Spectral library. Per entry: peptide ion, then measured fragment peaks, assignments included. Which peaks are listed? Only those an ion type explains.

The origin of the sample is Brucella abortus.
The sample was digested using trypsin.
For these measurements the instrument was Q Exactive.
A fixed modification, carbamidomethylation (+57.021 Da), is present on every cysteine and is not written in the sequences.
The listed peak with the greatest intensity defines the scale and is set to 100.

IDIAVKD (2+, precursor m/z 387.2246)
201.125 | 63.7 = a2
244.132 | 2.4 = y2-H2O
245.113 | 14.5 = y2-NH3
262.140 | 100.0 = y2
284.198 | 4.3 = int IAV
300.154 | 84.3 = int DIA
342.207 | 2.5 = b3
343.201 | 2.2 = y3-H2O
361.209 | 37.1 = y3
399.226 | 12.6 = int DIAV
432.246 | 31.0 = y4
545.331 | 31.3 = y5
642.351 | 2.9 = y6-H2O
660.359 | 42.8 = y6
Probability correct: 99%